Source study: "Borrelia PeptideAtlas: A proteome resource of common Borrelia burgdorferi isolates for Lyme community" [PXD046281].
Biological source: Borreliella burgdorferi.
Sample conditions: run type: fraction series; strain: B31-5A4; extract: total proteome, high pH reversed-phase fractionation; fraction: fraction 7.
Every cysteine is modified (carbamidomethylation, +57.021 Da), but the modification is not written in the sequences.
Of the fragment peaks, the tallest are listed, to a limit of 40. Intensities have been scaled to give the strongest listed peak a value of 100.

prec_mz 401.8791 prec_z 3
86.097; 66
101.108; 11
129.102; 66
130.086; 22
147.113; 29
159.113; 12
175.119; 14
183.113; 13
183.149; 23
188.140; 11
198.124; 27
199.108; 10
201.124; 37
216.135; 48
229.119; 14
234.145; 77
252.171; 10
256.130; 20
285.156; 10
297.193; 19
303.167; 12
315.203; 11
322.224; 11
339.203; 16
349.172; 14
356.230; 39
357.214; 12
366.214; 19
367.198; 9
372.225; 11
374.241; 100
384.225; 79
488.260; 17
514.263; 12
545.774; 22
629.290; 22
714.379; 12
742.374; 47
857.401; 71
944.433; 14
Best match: [Acetyl]-PNFN[Deamidated]IIDSIK
Confidence: 65%
Other contenders: [Acetyl]-PN[Deamidated]FNIIDSIK (35%)
Too few site-determining ions to place the modification firmly.
What each peak is for the leading candidate: 147.11: y1, 629.29: b5, 742.37: b6, 857.40: b7, 944.43: b8, 129.10: y1-H2O, 130.09: y1-NH3, 714.38: a6, 86.10: imm. L/I, 101.11: imm. K